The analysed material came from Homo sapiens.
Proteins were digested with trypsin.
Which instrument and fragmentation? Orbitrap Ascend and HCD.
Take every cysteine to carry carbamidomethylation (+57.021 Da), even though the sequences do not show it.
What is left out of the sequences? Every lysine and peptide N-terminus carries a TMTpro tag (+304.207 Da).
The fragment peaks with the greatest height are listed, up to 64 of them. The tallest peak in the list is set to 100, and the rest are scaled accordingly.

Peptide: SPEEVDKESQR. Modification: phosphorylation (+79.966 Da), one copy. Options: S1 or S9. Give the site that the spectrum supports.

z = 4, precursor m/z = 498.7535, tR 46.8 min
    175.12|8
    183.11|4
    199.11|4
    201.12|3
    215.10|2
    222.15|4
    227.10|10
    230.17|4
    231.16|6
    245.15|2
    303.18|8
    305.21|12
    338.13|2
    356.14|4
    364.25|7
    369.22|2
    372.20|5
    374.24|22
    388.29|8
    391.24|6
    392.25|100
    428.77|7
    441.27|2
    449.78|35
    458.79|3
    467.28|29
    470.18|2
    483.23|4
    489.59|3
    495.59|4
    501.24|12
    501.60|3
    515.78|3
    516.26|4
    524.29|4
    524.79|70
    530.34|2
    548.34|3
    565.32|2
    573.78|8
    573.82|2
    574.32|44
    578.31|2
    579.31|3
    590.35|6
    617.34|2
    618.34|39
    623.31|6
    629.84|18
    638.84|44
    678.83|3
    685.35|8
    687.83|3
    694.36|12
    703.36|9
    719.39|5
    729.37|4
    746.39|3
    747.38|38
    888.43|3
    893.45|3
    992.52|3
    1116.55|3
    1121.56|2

The residue carrying it is S9: SPEEVDKES[Phospho]QR. Ion(s) b1 at 392.25, b3 at 618.34 and b4 at 747.38: match for S9, no match for S1.

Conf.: almost certain, 99%
Ions assigned: 175.12 is y1 | 199.11 is internal PE-CO | 215.10 is internal VD | 227.10 is internal PE | 303.18 is y2 | 305.21 is whole tag | 338.13 is internal PEE-H2O | 356.14 is internal PEE | 364.25 is a1 | 372.20 is y3-H3PO4 | 392.25 is b1 | 467.28 is y5-H3PO4^2+ | 470.18 is y3 | 501.24 is y4-H3PO4 | 516.26 is y5^2+ | 524.79 is y6-H3PO4^2+ | 548.34 is internal DK | 573.78 is y6^2+ | 574.32 is y7-H3PO4^2+ | 590.35 is a3 | 618.34 is b3 | 623.31 is y7^2+ | 638.84 is y8-H3PO4^2+ | 678.83 is y8-H2O^2+ | 687.83 is y8^2+ | 703.36 is y9-H3PO4^2+ | 719.39 is a4 | 729.37 is b4-H2O | 747.38 is b4